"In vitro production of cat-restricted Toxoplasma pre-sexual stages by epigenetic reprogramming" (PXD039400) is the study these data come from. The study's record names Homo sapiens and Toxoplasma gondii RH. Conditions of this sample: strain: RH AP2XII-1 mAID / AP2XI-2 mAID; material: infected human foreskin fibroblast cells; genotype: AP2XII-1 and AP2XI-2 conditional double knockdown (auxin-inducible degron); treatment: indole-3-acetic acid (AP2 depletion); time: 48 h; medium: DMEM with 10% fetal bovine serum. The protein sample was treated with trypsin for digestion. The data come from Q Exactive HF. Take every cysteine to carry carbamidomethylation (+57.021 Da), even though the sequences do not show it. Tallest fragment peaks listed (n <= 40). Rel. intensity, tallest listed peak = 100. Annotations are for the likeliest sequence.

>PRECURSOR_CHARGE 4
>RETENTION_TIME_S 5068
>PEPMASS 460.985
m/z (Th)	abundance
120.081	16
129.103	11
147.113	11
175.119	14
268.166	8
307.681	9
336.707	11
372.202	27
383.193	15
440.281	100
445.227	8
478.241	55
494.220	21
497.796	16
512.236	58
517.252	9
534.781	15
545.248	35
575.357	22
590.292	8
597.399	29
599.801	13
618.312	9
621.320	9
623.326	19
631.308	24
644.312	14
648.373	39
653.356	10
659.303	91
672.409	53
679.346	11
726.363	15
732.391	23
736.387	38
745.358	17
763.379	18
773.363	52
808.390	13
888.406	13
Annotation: y1 175.119; y4^2 307.681; y5^2 372.202; y7^2 478.241; y8^2 534.781; b4 545.248; b5 644.312; b6 773.363; y5-NH3 726.363; y9-H2O^2 590.292; a4 517.252
Leading candidate: MRQEVELPDEPWRR (prob. 0.99)
Molecular formula: C79H125N25O24S
Monoisotopic mass: 1839.9050 Da
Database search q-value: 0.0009
Protein's organism: Toxoplasma gondii
Measured neutral mass: 1839.911 Da